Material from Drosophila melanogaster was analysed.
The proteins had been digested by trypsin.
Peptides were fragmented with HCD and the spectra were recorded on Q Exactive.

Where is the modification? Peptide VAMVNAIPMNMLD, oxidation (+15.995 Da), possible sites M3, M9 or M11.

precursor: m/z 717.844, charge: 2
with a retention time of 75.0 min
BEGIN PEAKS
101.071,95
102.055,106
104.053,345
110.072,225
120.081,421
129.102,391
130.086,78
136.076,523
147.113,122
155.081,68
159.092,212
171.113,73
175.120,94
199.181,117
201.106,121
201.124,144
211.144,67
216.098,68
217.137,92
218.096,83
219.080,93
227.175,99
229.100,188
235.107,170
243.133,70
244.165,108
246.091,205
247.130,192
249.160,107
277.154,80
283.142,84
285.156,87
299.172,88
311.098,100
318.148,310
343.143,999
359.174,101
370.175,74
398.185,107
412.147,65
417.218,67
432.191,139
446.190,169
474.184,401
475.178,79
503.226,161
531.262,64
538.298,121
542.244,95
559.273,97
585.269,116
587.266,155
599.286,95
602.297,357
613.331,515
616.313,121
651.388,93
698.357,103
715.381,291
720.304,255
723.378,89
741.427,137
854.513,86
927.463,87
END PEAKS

M3 is the modified position, so the peptide reads VAM(ox)VNAIPMNMLD. The site that agrees with b3 at 318.148, b6 at 602.297 and b7 at 715.381 is M3 and not M9. A modification at M3 accounts for b3 at 318.148, b6 at 602.297 and b7 at 715.381, whereas one at M11 does not.

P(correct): 99%
Marked peaks:
343.143: int(PMN)
474.184: int(PMNM)
602.297: b6
104.053: immonium M
318.148: b3
715.381: b7
720.304: y6
247.130: y2
587.266: int(PMNML)
432.191: int(AM(ox)VN)
538.298: b6-CH4SO
585.269: b6-NH3
698.357: b7-NH3
359.174: int(NML)
299.172: int(NAI)
285.156: int(VNA)
171.113: b2
417.218: b4
531.262: b5